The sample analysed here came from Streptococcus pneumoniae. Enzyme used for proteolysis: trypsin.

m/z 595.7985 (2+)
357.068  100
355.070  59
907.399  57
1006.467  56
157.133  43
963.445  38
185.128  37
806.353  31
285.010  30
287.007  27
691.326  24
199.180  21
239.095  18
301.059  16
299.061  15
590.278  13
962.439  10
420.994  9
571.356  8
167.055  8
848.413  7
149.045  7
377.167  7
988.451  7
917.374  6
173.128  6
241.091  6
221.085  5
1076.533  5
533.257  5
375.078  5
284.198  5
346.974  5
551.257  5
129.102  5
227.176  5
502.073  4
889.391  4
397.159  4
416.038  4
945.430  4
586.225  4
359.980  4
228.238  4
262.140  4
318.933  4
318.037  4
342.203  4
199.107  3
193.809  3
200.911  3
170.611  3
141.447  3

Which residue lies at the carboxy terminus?
K, that is, lysine.

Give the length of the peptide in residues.
Peptide length = 12 residues.

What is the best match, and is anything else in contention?
AIVTDTGGVDDK, 99%

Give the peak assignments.
y1-H2O 129.10; a2 157.13; b2 185.13; y2 262.14; b3 284.20; y3 377.17; y5 533.26; y6 590.28; y7 691.33; y8 806.35; y9-H2O 889.39; y9 907.40; y10-H2O 988.45; y10 1006.47

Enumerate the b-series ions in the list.
b2 and b3.

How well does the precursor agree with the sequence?
The calculated value is m/z 595.7986, and the resulting error is -0.2 ppm.